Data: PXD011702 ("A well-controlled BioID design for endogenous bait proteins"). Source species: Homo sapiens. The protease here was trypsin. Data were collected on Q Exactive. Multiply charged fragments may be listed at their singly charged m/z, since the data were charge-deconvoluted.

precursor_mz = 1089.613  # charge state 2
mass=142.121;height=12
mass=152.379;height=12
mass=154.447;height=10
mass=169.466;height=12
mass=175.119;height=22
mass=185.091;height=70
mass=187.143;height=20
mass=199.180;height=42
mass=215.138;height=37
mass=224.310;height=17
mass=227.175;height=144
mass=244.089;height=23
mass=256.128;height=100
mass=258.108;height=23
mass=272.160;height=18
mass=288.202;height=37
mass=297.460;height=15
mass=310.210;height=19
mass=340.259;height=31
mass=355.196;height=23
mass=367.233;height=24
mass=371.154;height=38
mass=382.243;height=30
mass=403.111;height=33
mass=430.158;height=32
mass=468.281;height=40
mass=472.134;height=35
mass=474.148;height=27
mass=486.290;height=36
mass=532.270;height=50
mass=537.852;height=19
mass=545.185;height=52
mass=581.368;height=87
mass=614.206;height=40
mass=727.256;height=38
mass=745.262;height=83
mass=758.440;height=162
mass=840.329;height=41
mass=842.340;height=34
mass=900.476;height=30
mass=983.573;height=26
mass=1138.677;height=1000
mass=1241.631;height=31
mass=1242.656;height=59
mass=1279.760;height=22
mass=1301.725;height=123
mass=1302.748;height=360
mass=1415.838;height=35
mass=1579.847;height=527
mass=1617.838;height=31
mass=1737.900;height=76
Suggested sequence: LLLTGTPLQNNLEELFHLL [fairly confident]
Modifications: none
Molecular formula: C101H164N24O29
Theoretical neutral mass: 2177.2096 Da
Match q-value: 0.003
Observed mass: 2177.211 Da
Termini: one end was not made by the enzyme
Labelled peaks:
382.243	y3
900.476	y7
1241.631	y10
1579.847	y13
1737.900	y15
227.175	b2
340.259	b3
581.368	b6-H2O
199.180	a2
256.128	int. GTP
272.160	int. LTG